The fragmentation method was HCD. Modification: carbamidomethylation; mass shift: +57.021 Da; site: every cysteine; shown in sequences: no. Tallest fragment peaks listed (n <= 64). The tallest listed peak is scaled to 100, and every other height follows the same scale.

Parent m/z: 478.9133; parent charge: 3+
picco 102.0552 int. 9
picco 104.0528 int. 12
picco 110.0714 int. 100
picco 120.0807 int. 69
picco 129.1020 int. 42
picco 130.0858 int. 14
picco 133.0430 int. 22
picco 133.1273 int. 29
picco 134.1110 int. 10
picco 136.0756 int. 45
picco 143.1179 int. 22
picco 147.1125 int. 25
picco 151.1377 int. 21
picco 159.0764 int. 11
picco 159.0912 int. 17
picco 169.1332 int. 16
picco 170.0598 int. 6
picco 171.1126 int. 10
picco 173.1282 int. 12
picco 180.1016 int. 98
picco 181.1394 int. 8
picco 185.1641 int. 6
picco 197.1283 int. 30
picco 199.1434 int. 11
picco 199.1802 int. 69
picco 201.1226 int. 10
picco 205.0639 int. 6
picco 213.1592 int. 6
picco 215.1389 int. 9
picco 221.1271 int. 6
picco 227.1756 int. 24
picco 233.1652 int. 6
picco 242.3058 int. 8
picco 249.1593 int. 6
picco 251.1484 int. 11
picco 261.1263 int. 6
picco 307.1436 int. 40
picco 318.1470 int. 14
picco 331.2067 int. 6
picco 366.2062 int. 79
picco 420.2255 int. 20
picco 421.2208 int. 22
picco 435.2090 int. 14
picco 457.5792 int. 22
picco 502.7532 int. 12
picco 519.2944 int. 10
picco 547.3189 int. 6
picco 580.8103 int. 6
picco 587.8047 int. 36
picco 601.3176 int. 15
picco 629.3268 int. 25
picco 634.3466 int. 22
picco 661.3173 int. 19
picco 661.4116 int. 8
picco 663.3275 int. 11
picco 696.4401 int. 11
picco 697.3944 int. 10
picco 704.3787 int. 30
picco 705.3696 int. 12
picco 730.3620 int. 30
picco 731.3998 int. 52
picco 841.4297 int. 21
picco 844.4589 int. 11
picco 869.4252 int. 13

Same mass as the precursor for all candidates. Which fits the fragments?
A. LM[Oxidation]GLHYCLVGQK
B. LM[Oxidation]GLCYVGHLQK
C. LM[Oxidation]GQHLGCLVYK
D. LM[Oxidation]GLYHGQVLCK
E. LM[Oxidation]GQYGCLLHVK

D, i.e. LM[Oxidation]GLYHGQVLCK. Matched b and y ions by option: 7 for A, 7 for B, 5 for C, 12 for D and 5 for E.

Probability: 99%
Marked peaks: 104.0528: immonium M; 110.0714: immonium H; 129.1020: y_1-H2O; 130.0858: y_1-NH3; 133.0430: immonium C(cam); 136.0756: immonium Y; 147.1125: y_1; 197.1283: b_2-CH4SO; 261.1263: b_2; 307.1436: y_2; 318.1470: b_3; 420.2255: y_3; 421.2208: y_7(2+); 457.5792: prec-CH4SO(3+); 502.7532: y_8(2+); 519.2944: y_4; 587.8047: y_10(2+); 629.3268: y_11-CH4SO(2+); 661.3173: y_11(2+); 704.3787: y_6; 841.4297: y_7